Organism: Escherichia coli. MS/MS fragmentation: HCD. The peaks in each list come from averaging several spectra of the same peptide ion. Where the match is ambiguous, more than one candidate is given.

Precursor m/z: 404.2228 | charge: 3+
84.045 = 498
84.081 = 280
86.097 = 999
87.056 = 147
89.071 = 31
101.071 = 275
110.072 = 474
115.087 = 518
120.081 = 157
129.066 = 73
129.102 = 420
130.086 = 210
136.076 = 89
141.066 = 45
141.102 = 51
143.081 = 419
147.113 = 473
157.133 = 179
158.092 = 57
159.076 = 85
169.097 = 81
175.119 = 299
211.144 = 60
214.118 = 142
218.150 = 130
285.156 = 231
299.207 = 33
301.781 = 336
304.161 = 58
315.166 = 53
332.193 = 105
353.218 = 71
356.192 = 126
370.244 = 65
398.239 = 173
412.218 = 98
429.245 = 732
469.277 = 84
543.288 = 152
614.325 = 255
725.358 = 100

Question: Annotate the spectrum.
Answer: 147.113 y1 +K, 218.150 y2 +A, 332.193 y3 +N, 429.245 y4 +P, 543.288 y5 +N, 614.325 y6 +A, 143.081 b2 +AA, 398.239 b5 +IAA, 469.277 b6 +A, 129.102 y1-H2O, 130.086 y1-NH3, 315.166 y3-NH3, 412.218 y4-NH3, 725.358 y7-NH3, 115.087 a2, 370.244 a5, 214.118 int AAA, 84.045 imm Q-NH3, 84.081 imm K-NH3, 86.097 imm L/I, 87.056 imm N, 101.071 imm Q

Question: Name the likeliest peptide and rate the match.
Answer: AAIAAAQANPNAK
Estimated confidence: 0.99

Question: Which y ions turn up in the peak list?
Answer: y1, y2, y3, y4, y5 and y6.

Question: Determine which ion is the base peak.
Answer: That peak, m/z 86.097, is imm L/I: the immonium ion of leucine or isoleucine.

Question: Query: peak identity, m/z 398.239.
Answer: The peak at m/z 398.239 is the ion b5, which here means the first 5 residues (AAIAA), charge 1+.

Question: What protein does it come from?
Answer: Fumarate reductase flavoprotein subunit (frdA, P00363), residues 20 to 32.